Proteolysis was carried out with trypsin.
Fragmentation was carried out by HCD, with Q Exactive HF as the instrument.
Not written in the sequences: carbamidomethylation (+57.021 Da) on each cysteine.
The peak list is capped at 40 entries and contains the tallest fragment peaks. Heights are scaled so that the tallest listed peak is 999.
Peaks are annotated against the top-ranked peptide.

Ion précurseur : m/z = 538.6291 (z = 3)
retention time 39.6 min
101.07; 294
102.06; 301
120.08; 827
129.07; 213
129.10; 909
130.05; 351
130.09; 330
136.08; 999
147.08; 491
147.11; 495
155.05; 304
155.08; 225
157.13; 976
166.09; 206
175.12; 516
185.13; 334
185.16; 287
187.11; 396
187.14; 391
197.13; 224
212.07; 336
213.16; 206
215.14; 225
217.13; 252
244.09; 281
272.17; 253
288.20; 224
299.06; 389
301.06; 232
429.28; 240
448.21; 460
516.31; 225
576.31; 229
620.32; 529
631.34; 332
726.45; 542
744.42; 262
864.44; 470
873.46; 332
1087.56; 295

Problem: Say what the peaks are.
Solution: y1 +K (147.11) | y4 +KGP (429.28) | y6 +SD (631.34) | y7 +I (744.42) | y8 +E (873.46) | y10 +DV (1087.56) | b2 +AL (185.13) | y1-H2O (129.10) | y1-NH3 (130.09) | a2 (157.13) | Q immonium (101.07) | E immonium (102.06)

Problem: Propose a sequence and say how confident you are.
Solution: ALITQDVEISDKGPK
Estimated probability: 99%

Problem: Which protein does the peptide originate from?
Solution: FAD/NAD(P)-binding domain-containing protein (PTTT1_LOCUS10684, A0A8J9TGN5), residues 122 to 136.

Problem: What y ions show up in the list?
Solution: y1, y4, y6, y7, y8 and y10.

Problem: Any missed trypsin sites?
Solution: missed=1; after K12.